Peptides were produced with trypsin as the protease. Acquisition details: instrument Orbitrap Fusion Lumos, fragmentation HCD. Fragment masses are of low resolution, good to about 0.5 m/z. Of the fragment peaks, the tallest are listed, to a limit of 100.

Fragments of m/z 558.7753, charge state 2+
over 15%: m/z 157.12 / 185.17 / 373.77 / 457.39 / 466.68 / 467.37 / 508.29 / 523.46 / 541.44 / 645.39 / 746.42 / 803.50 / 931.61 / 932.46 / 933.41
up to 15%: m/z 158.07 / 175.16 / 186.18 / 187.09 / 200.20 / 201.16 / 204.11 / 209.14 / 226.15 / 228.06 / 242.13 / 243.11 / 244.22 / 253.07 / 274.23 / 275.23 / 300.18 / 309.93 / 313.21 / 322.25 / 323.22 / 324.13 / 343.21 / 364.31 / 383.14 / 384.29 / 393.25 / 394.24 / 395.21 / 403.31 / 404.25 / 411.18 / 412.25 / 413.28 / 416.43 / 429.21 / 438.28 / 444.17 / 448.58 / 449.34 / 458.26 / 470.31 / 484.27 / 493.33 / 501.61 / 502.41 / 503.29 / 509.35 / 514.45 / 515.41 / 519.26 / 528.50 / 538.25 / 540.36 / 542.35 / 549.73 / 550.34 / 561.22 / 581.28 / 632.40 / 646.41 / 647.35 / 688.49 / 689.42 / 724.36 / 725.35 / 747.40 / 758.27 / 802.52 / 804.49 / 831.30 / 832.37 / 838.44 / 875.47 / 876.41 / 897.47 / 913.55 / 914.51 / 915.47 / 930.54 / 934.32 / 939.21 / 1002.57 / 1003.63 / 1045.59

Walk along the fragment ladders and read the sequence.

A precursor at m/z 558.7753 with charge 2+ means a neutral mass of 1115.536 Da.

We read the y series from the C-terminus, starting from water plus a proton (19.018):
y1 175.16: +156.14 = R
y2 322.25: +147.09 = F
y3 393.25: +71.00 = A
y4 508.29: +115.04 = D
y5 645.39: +137.10 = H
y6 746.42: +101.03 = T
y7 875.47: +129.05 = E
y8 932.46: +56.99 = G
y9 1045.59: +113.13 = L/I
Difference between MH+ and the last y ion: 70.95 = A

b-ion series, N-terminus onward, starting at 1.007 (a proton):
b2 185.17: +184.16 = possibly A + L/I, or P + S (order not shown)
b3 242.13: +56.96 = G
b ion 724.36: +482.23 = an unresolved gap
MH+ less water exceeds the last b ion by 374.17, corresponding to an unresolved gap

Peptide: AIGETHDAFR | calculated mass: 1115.536 Da. The masses do not tell L from I, so that choice is not read from the ladders.

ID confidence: firm
Annotation: y8+ at 932.46 | y8++ at 466.68 | a2+ or y1-H2O+ at 157.12 | y8+ 13C at 933.41 | y6+ at 746.42 | y5+ at 645.39 | y9++ at 523.46 | y6++ at 373.77 | y4+ at 508.29 | b2+ at 185.17 | y6+ 13C at 747.40 | a9+ or y8-H2O+ at 914.51 | y3+ at 393.25 | y1+ at 175.16 | parent-H2O++ at 549.73 | b3+ at 242.13 | y5++ at 323.22 | y7+ at 875.47 | y4+ 13C at 509.35 | y5+ 13C at 646.41 | y3+ 13C at 394.24 | y2+ at 322.25 | a4+ at 343.21 | y7+ 13C at 876.41 | y9+ at 1045.59 | b7+ at 724.36